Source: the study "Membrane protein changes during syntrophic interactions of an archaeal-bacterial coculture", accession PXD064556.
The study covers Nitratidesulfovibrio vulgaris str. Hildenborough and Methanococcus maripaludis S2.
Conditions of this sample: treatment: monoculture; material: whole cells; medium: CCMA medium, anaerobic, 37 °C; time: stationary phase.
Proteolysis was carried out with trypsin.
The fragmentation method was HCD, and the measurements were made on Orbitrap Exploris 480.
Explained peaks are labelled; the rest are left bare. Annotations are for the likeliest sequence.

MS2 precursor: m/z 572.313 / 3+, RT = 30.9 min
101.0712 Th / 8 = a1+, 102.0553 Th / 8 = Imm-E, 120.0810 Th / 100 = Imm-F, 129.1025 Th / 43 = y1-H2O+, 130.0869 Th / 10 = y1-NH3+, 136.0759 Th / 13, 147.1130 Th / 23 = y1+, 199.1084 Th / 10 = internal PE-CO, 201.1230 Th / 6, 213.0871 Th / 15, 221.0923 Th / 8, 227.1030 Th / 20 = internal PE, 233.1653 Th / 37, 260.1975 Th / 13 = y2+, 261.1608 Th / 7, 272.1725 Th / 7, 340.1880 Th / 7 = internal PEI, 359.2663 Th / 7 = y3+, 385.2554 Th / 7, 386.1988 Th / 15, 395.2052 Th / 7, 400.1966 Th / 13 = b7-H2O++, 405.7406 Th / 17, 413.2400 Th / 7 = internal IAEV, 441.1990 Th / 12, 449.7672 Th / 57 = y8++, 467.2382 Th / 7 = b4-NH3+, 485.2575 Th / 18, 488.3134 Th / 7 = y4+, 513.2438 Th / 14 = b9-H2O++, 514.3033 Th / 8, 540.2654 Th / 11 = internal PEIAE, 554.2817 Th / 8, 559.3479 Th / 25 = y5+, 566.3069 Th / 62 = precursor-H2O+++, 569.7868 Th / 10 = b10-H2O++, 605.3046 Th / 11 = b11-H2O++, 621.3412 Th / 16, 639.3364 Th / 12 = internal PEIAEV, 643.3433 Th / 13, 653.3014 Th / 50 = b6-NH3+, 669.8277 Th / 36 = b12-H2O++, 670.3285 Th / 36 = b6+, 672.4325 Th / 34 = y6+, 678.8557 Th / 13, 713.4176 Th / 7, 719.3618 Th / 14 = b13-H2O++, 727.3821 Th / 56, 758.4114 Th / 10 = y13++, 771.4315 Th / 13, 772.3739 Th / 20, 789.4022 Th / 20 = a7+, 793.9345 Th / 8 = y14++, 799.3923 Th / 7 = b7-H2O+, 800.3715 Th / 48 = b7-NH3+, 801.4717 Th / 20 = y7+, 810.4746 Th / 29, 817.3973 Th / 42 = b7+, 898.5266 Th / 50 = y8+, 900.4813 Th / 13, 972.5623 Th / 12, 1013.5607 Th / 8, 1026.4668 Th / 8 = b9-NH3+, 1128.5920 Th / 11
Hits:
1. QAQREGFPEIAEVLK - 99%
Modifications: none
Chemical formula: C76H123N21O24
Theoretical neutral mass: 1713.9050 Da
Matched intensity: 69%
Bond coverage: 11 of 14
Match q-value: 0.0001
Observed mass: 1713.917 Da